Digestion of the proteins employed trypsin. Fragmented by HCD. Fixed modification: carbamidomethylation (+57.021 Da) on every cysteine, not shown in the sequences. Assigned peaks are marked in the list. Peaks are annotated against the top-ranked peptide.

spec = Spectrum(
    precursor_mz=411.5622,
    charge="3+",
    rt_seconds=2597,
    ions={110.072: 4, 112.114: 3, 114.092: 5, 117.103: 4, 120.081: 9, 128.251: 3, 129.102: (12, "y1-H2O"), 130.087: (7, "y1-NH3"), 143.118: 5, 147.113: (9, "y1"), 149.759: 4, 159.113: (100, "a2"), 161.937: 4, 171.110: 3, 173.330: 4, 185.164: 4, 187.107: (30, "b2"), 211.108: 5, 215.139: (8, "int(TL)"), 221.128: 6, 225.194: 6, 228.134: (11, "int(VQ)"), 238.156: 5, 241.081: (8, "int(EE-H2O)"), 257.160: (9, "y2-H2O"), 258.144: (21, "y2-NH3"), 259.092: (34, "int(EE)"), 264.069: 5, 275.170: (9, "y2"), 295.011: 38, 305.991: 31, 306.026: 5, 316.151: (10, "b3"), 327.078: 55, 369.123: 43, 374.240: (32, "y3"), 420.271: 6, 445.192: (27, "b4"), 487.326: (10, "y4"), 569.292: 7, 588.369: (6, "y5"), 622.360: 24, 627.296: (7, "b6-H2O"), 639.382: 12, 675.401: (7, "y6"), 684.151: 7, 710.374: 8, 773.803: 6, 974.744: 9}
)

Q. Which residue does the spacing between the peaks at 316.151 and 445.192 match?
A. It works out to 129.041, which fits glutamate (E) (residue mass 129.043).

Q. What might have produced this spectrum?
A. SVEEISTLVQK, probability 99%

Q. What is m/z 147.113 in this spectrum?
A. The peak at m/z 147.113 is y1: the last residue (K), charge 1+.

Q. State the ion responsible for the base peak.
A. m/z: 159.113 | Ion: a2 | Description: the first 2 residues (SV), charge 1+, minus CO

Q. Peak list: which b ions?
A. b2, b3 and b4.

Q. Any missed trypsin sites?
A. No site was missed.